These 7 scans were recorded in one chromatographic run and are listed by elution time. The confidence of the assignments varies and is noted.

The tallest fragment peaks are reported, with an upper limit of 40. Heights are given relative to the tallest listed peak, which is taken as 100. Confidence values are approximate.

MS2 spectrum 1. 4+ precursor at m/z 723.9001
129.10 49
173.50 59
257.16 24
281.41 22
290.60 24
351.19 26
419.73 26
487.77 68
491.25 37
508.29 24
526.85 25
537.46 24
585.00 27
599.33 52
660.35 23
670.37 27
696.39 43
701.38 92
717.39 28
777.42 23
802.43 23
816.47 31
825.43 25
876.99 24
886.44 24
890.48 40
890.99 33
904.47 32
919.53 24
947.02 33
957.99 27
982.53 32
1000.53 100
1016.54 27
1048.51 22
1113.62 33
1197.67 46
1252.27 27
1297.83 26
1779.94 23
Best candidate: KPLPD[Dehydrated]HVSIVEPKDEILPTTPISEQK
ID confidence: 35%
Peak labels:
491.25 → y4
701.38 → y6
351.19 → y6++
802.43 → y7
1000.53 → y9
1113.62 → y10
670.37 → b6
1197.67 → b11
599.33 → b11++
1779.94 → b16
890.48 → b16++
947.02 → b17++
129.10 → y1-H2O
257.16 → y2-H2O
886.44 → y8-NH3
982.53 → y9-H2O
904.47 → y16-NH3++
419.73 → b8-H2O++
825.43 → b15-NH3++
696.39 → int(PKDEIL)

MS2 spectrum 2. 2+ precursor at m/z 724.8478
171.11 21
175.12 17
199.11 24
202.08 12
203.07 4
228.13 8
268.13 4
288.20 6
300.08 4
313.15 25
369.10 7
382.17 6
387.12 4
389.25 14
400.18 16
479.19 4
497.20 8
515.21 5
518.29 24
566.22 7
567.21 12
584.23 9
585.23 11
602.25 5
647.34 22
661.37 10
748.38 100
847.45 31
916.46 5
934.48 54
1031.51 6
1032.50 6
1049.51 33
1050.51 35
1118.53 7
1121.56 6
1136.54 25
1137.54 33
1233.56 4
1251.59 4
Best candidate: [Formyl]-GLNSDSVTEETLR
ID confidence: 90%
Molecular formula: C58H97N17O26 | Cleavages seen: 11 of 12 | Residues the ladder does not order: G1-L2
Peak labels:
175.12 → y1
288.20 → y2
389.25 → y3
518.29 → y4
647.34 → y5
748.38 → y6
847.45 → y7
934.48 → y8
1049.51 → y9
1136.54 → y10
199.11 → b2
313.15 → b3
400.18 → b4
515.21 → b5
1031.51 → y9-H2O
1118.53 → y10-H2O
1233.56 → y11-NH3
382.17 → b4-H2O
497.20 → b5-H2O
584.23 → b6-H2O
171.11 → a2
202.08 → int(NS)
203.07 → int(SD)
228.13 → int(LN)
1050.51 → y9 M+1
1137.54 → y10 M+1

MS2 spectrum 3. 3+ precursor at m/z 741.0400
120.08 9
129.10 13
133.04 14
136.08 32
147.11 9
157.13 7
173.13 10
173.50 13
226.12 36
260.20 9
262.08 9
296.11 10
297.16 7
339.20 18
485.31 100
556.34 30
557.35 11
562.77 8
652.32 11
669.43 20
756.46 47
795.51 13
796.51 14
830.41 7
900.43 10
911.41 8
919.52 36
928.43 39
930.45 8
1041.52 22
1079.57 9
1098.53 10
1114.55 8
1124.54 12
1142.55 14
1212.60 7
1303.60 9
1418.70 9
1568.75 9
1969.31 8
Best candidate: GND[Dehydrated]QVRFELTC[Carbamidomethyl]YSLAPQIK
ID confidence: 80%
Peak labels:
147.11 → y1
260.20 → y2
485.31 → y4
556.34 → y5
669.43 → y6
756.46 → y7
919.52 → y8
1079.57 → y9
652.32 → b6
928.43 → b8
1041.52 → b9
1142.55 → b10
129.10 → y1-H2O
911.41 → b8-NH3
1124.54 → b10-H2O
562.77 → b10-H2O++
900.43 → a8
226.12 → int(PQ)
262.08 → int(TC[Carbamidomethyl])
297.16 → int(APQ)
339.20 → int(PQI)
120.08 → imm(F)
133.04 → imm(C(cam))
136.08 → imm(Y)

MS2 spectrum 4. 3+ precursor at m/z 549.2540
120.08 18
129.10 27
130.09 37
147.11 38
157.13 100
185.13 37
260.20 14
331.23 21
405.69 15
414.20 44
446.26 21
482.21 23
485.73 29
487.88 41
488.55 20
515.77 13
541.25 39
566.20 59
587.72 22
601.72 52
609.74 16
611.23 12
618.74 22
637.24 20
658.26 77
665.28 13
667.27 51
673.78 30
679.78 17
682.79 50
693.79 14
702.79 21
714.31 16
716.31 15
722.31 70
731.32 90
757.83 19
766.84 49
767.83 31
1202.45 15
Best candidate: IAPSFAVESMEDALK + a calcium ion in place of two protons (+37.947 Da) (site open)
ID confidence: 90%
Peak labels:
147.11 → y1
260.20 → y2
331.23 → y3
446.26 → y4
682.79 → y12++
731.32 → y13++
487.88 → y13+++
766.84 → y14++
185.13 → b2
129.10 → y1-H2O
130.09 → y1-NH3
673.78 → y12-H2O++
722.31 → y13-H2O++
757.83 → y14-H2O++
157.13 → a2
120.08 → imm(F)

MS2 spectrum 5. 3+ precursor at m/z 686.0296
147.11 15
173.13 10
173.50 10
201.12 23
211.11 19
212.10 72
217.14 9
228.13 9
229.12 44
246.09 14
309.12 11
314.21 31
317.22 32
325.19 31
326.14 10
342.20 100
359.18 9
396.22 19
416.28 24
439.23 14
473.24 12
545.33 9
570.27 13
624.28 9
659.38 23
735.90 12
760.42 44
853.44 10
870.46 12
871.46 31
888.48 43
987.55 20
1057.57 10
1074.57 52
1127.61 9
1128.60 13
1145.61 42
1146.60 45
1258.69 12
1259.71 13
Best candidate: [Formyl]-TVLMNPNIASVQTNEVGLK
ID confidence: 85%
Molecular formula: C88H150N24O30S | Cleavages seen: 14 of 18 | Residues the ladder does not order: T1-V2, N5-N7, G17-L18
Peak labels:
147.11 → y1
317.22 → y3
416.28 → y4
545.33 → y5
659.38 → y6
760.42 → y7
888.48 → y8
987.55 → y9
1074.57 → y10
1145.61 → y11
1258.69 → y12
229.12 → b2
342.20 → b3
473.24 → b4
870.46 → y8-H2O
871.46 → y8-NH3
1127.61 → y11-H2O
1128.60 → y11-NH3
211.11 → b2-H2O
201.12 → a2
314.21 → a3
212.10 → int(NP)
228.13 → int(NI)
246.09 → int(MN)
325.19 → int(PNI)
326.14 → int(NPN)
359.18 → int(LMN)
396.22 → int(PNIA)
439.23 → int(NPNI)
1146.60 → y11 M+1

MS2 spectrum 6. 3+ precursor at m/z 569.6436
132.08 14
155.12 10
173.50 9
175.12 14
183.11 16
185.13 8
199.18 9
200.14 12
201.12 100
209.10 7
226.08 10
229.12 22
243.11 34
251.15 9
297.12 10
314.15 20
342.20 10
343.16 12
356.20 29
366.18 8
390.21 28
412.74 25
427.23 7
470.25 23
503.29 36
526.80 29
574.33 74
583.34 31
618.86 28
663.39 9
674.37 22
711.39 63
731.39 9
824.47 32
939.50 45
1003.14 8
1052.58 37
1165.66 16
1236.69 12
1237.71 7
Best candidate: N[Deamidated]LNQALLDLHALGSAR
ID confidence: 90%
Molecular formula: C73H123N23O24 | Cleavages seen: 13 of 15 | Residues the ladder does not order: N1-L2, G13-S14
Peak labels:
175.12 → y1
390.21 → y4
503.29 → y5
574.33 → y6
711.39 → y7
356.20 → y7++
824.47 → y8
412.74 → y8++
939.50 → y9
470.25 → y9++
1052.58 → y10
526.80 → y10++
1165.66 → y11
583.34 → y11++
618.86 → y12++
229.12 → b2
343.16 → b3
731.39 → b14++
674.37 → y13-NH3++
201.12 → a2
185.13 → int(AL)
209.10 → int(HA)
243.11 → int(NQ)
251.15 → int(LH)
314.15 → int(NQA)
342.20 → int(LLD)
366.18 → int(DLH)
427.23 → int(LNQA)

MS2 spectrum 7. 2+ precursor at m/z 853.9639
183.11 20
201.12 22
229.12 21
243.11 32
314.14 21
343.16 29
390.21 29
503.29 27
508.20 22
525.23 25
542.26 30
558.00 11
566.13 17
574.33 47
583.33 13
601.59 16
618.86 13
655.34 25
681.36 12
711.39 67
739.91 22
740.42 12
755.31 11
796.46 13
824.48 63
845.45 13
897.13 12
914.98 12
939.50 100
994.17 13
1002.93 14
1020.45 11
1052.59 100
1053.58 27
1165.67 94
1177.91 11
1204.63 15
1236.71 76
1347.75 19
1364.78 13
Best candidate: N[Deamidated]LNQALLDLHALGSAR
ID confidence: 98%
Molecular formula: C73H123N23O24 | Cleavages seen: 12 of 15 | Residues the ladder does not order: G13-R16
Peak labels:
390.21 → y4
503.29 → y5
574.33 → y6
711.39 → y7
824.48 → y8
939.50 → y9
1052.59 → y10
1165.67 → y11
583.33 → y11++
1236.71 → y12
618.86 → y12++
1364.78 → y13
739.91 → y14++
796.46 → y15++
229.12 → b2
343.16 → b3
542.26 → b5
655.34 → b6
1204.63 → b11
1347.75 → y13-NH3
525.23 → b5-NH3
201.12 → a2
845.45 → precursor-NH3++
243.11 → int(NQ)
314.14 → int(NQA)

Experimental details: The sample originates from Mus musculus. Experimental condition: strain: CD-1 IGS. Proteins were subjected to digestion with trypsin. Mass spectrometer used: Orbitrap Fusion.